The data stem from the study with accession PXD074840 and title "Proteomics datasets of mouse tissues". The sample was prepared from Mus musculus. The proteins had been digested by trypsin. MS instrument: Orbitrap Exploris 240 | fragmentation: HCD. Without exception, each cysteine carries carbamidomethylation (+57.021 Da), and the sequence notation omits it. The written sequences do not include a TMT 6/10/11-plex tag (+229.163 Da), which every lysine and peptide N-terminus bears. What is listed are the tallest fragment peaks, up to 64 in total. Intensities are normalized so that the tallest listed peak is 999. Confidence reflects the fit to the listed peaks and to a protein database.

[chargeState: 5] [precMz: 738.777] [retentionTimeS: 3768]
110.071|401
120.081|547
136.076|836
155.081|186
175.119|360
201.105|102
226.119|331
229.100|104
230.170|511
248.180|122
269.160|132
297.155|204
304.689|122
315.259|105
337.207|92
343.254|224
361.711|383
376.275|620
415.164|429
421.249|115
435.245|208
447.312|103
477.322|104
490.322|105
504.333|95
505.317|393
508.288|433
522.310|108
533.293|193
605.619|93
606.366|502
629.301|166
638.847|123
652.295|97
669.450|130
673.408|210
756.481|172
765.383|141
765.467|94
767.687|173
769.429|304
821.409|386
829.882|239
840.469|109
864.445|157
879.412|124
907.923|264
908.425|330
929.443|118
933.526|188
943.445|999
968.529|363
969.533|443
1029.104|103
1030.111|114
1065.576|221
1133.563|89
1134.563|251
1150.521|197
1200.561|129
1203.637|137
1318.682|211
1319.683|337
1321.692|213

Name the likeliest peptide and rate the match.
{"DCFIVYQGHHGDVGAPMADVILPGAAYTEK": "99%"}

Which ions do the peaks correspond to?
b15 2+ = 943.445, Y immonium = 136.076, y1 = 376.275, F immonium = 120.081, tag ion = 230.170, y3 = 606.366, y7 isotope = 969.533, internal PMAD = 415.164, H immonium = 110.071, y2 = 505.317, y7 = 968.529, internal GAP = 226.119, b14 2+ isotope = 908.425, y4 = 769.429, b14 2+ = 907.923, b12 2+ = 829.882, y8 = 1065.576, internal PGAA = 297.155, b19 2+ = 1150.521, y8 2+ = 533.293, internal PG = 155.081, b15 3+ = 629.301, b5 = 864.445, b4 = 765.383, b13 2+ = 879.412, y5 = 840.469, internal PM = 229.100, internal PM-CO = 201.105, b3 = 652.295, b14 3+ = 605.619